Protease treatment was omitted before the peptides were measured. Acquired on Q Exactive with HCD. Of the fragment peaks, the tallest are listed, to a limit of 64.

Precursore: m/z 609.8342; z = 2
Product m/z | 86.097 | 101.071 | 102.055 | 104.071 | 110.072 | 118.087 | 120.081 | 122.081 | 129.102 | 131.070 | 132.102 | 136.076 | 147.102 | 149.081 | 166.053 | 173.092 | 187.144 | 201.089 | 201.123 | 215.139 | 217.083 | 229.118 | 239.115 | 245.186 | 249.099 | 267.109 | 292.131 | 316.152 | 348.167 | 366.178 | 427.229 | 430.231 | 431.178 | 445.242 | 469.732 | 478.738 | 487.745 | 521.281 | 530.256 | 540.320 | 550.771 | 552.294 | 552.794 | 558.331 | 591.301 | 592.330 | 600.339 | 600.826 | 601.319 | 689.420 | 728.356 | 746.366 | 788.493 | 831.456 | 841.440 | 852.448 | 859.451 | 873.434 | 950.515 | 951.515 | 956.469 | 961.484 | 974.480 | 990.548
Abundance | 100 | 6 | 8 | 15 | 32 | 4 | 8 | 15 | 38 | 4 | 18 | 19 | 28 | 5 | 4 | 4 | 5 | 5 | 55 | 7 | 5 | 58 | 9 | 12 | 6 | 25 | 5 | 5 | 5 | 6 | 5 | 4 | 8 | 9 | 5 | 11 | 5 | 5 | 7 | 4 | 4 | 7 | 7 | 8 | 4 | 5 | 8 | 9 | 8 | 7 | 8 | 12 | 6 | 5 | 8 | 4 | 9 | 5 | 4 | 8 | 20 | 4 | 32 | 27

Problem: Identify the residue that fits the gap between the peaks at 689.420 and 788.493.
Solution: That is a gap of 99.073, so it matches valine (V) (residue mass 99.068).

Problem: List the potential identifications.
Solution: VESDVKSQTIL (secure, 99%)

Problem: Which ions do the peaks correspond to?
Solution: y1 at 132.102; y2 at 245.186; y6 at 689.420; y7 at 788.493; y9 at 990.548; b2 at 229.118; b3 at 316.152; b4 at 431.178; b8 at 873.434; b9 at 974.480; b9^2 at 487.745; b9-H2O at 956.469; b9-H2O^2 at 478.738; a2 at 201.123; precursor-H2O^2 at 600.826; precursor-NH3^2 at 601.319; internal-TI-CO at 187.144; internal-TI at 215.139; internal-ES at 217.083; internal-SDVK at 430.231; internal-KSQT at 445.242; L/I immonium at 86.097; Q immonium at 101.071; E immonium at 102.055

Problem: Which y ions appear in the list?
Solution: y1, y2, y6, y7 and y9.

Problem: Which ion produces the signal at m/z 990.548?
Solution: m/z 990.548 is identified as y9, representing the last 9 residues (SDVKSQTIL), charge 1+.

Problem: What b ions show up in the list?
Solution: b2, b3, b4, b8 and b9.